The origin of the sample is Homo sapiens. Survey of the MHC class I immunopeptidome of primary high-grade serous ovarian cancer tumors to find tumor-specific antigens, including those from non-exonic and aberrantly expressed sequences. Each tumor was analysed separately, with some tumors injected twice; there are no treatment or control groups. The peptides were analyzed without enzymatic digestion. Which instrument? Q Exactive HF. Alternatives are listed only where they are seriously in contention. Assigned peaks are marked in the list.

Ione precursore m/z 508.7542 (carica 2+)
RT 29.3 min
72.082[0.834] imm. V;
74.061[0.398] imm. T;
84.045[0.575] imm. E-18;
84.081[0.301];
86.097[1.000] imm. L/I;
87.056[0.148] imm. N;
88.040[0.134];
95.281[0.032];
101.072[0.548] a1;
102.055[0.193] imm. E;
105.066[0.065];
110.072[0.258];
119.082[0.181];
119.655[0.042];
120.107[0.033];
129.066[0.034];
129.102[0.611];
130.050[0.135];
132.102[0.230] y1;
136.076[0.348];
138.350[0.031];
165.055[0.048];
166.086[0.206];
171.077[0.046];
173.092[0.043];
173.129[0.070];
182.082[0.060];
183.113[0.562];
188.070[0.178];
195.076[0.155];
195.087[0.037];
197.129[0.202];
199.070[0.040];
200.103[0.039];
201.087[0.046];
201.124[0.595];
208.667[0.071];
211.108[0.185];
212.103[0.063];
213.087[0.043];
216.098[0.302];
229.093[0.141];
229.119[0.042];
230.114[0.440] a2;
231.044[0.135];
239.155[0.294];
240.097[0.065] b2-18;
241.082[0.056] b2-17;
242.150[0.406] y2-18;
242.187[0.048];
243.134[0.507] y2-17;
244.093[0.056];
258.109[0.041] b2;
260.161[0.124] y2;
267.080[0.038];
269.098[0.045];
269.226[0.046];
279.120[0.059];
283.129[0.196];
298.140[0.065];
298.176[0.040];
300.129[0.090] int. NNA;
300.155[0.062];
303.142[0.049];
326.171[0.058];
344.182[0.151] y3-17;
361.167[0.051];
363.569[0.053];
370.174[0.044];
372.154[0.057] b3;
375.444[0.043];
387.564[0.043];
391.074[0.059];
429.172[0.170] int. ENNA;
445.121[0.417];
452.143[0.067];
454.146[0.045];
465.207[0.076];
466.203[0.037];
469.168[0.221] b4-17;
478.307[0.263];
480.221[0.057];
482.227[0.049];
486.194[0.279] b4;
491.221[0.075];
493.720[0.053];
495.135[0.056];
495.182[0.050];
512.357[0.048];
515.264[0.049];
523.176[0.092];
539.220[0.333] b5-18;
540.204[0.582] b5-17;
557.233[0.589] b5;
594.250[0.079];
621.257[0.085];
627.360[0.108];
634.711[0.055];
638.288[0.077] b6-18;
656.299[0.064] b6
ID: QENNAVTQI
Assignment confidence: 99%
Molecular formula: C41H69N13O17; Mass error: +0.4 ppm; Explained intensity: 49%; Backbone bonds with an ion: 7 of 8; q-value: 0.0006; Species: Homo sapiens; Observed mass: 1015.494 Da